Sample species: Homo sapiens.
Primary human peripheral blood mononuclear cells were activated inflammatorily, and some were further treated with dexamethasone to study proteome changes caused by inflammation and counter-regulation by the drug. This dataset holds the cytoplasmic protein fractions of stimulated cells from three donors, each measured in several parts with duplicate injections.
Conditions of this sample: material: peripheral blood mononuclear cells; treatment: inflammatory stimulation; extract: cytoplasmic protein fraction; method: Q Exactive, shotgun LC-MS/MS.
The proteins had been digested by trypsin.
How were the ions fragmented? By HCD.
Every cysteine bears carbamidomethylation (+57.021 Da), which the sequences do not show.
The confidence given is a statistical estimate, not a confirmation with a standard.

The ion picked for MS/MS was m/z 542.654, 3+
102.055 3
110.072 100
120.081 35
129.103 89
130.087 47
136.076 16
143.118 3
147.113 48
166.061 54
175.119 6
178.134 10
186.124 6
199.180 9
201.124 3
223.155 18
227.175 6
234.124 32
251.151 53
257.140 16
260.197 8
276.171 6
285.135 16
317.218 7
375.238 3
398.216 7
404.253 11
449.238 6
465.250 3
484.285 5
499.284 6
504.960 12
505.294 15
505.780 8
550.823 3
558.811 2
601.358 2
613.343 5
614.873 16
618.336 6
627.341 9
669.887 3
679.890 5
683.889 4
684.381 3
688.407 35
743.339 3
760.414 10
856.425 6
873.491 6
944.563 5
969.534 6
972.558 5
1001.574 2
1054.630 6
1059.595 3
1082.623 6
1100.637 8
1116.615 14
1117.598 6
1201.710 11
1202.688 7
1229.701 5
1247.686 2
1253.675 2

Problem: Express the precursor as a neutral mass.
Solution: Neutral mass = 3 × (m/z − 1.00728) = 1624.940 Da.

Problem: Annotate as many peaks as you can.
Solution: 147.11: y1 +K, 260.20: y2 +L, 317.22: y3 +G, 404.25: y4 +S, 1001.57: y9, 1100.64: y10 +V, 550.82: y10²⁺, 614.87: y11²⁺ +K, 688.41: y12²⁺ +F, 504.96: y13³⁺ +H, 251.15: b2 +IH, 398.22: b3 +F, 505.78: b8²⁺, 683.89: b12²⁺, 129.10: y1-H2O, 130.09: y1-NH3, 1082.62: y10-H2O, 679.89: y12-NH3²⁺, 223.16: a2, 257.14: int HF-CO, 276.17: int FK, 285.14: int HF, 375.24: int FKV, 484.29: int RDIV, 110.07: imm(H), 120.08: imm(F), 505.29: y13³⁺+i

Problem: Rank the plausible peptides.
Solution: IHFKVNRDIVSGLK (0.99)